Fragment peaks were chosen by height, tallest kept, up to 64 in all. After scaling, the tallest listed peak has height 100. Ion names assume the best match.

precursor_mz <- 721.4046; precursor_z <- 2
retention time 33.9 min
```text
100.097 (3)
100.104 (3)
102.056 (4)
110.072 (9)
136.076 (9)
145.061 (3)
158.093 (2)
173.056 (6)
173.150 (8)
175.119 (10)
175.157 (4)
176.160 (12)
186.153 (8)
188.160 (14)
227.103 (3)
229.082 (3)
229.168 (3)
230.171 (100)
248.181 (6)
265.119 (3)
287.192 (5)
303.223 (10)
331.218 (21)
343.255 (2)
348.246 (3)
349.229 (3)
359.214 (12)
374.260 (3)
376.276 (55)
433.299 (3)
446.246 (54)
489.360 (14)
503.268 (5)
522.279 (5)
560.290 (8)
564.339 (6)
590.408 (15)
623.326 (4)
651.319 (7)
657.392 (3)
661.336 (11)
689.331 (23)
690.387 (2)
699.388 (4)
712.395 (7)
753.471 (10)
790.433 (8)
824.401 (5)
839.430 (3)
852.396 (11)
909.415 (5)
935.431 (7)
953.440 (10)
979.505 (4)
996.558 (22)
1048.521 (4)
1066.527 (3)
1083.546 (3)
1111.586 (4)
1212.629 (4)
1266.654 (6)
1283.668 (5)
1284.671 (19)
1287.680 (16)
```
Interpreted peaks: 376.276 -> y1, 489.360 -> y2, 590.408 -> y3, 753.471 -> y4, 996.558 -> y7, 1111.586 -> y8, 331.218 -> b1, 446.246 -> b2, 503.268 -> b3, 560.290 -> b4, 689.331 -> b5, 852.396 -> b6, 953.440 -> b7, 1066.527 -> b8, 935.431 -> b7-18, 1048.521 -> b8-18, 303.223 -> a1, 661.336 -> a5, 824.401 -> a6, 712.395 -> prec-18^2, 145.061 -> internal-DG-28, 173.056 -> internal-DG, 265.119 -> internal-YT, 136.076 -> imm(Y), 230.171 -> cleaved tag
Rank 1: [TMT6plex]-TDGGQ[Deamidated]YTLK[TMT6plex]
Reliability: very strong, 99%
Modifications: a TMT 6/10/11-plex tag on the N-terminus, deamidation on Q5 and a TMT 6/10/11-plex tag on K9
Residues the ladder does not order: none

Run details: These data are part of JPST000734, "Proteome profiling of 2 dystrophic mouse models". In terms of species, the sample is from Mus musculus. Conditions of this sample: strain: C57BL/6 background; material: tibialis anterior muscle; health: mixed: healthy and Duchenne muscular dystrophy models; multiplexed genotypes: wild type, mdx, mdx52 (3 mice each); fraction: IEF fraction 33. The digesting enzyme was trypsin. Spectra were recorded on Q Exactive using HCD fragmentation.